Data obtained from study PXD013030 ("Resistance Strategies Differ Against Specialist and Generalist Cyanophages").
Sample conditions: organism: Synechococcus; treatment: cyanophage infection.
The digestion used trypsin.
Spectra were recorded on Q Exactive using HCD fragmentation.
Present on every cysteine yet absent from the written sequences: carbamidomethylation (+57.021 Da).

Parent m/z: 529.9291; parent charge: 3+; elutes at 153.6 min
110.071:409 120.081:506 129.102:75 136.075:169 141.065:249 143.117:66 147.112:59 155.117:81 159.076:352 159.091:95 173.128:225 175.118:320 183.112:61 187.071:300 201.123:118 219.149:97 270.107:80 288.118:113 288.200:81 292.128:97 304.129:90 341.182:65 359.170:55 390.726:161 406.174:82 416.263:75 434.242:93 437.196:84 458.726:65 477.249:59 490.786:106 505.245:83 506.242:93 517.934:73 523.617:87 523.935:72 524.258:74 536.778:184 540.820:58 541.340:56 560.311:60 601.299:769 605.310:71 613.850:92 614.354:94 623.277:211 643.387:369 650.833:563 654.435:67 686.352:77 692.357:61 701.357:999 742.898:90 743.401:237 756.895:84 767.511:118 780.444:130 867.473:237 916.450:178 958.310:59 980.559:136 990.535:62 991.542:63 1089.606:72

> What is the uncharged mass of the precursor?
In daltons, 1586.765, from (m/z − 1.00728) × 3.

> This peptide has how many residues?
13 residues.

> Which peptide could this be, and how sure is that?
GETVERPPVWMMR
Est. probability: 0.99

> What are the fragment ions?
701.357 is y11++, 601.299 is y9++, 650.833 is y10++, 159.076 is a2, 175.118 is y1, 187.071 is b2, 173.128 is int TV-CO, 623.277 is y4, 536.778 is y8++, 916.450 is y7, 201.123 is int TV, 288.118 is b3, 159.091 is immonium W, 437.196 is y3, 270.107 is b3-H2O, 458.726 is y7++, 692.357 is y11-H2O++, 183.112 is int TV-H2O

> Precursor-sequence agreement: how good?
Computed m/z 529.9305, giving -2.7 ppm error.

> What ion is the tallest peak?
It is y11++ at m/z 701.357: the last 11 residues (TVERPPVWMMR), charge 2+.

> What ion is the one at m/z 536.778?
m/z 536.778 is y8++: the last 8 residues (RPPVWMMR), charge 2+.

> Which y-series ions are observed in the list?
y1, y3, y4, y7, y8, y9, y10 and y11.